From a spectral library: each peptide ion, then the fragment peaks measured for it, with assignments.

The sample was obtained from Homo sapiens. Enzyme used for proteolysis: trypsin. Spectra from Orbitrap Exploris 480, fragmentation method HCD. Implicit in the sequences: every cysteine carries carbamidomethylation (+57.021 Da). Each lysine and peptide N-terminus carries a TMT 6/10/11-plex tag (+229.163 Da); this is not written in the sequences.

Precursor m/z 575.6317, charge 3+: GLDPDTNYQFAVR
515.30		100 <b3>
120.08		68 <imm. F>
230.17		64 <intact tag>
136.08		46 <imm. Y>
175.12		35 <y1>
110.07		34
376.28		31
727.38		31 <b5>
492.29		28 <y4>
248.18		23
923.44		19
620.36		15 <y5>
897.47		14 <y7>
561.34		12
783.42		12 <y6>
795.37		12
625.34		12
508.26		11
213.09		11 <internal DP>
905.43		10
460.93		10
292.13		10 <internal YQ>
212.10		10
162.04		9
249.19		9
283.02		9
223.00		9
145.62		9
350.79		9
ID confidence: 0.99

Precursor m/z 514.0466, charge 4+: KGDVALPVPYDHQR
465.29		100 <b5++>
521.84		79 <b6++>
110.07		44 <imm. H>
815.38		40 <y6>
230.17		34 <intact tag>
322.19		33
380.24		31 <b3++>
376.28		30
429.78		30 <b4++>
506.32		29
507.84		29
440.24		23 <y3>
451.30		17
718.33		16 <y5>
617.38		15
248.18		15
120.08		13
357.71		12
308.20		11
175.12		9 <y1>
555.27		9 <y4>
505.32		9
643.38		9
459.31		8
408.19		8 <y6++>
764.45		8
929.58		7 <b5>
136.08		7 <imm. Y>
521.34		7
343.25		7
464.79		6
681.37		6
798.35		6 <y6-NH3>
233.13		6
714.42		5
530.35		5
415.78		5
133.04		5
169.13		4
429.28		4
ID confidence: 0.99

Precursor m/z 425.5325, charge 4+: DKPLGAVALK
520.83		100 <b6++>
485.31		77 <b5++>
376.28		70 <y1>
506.83		60
489.36		42 <y2>
560.40		31 <y3>
570.36		26 <b7++>
556.36		15
230.17		15 <intact tag>
351.73		14 <b2++>
456.80		9 <b4++>
157.13		8
442.80		8
520.33		7
605.88		6 <b8++>
484.81		6
471.31		6
345.20		5 <b1>
506.33		5
463.32		4
337.73		3
400.26		3 <b3++>
886.54		3
386.26		3
1040.66		3 <b6>
245.18		3 <y2++>
857.54		2
120.08		2
143.12		2 <internal LG-CO>
885.53		2
569.87		2
375.27		2
248.18		2
702.46		2 <b2>
359.25		2 <y1-NH3>
815.50		2
488.36		2
110.07		2
171.11		2 <internal LG>
668.47		2
ID confidence: 0.99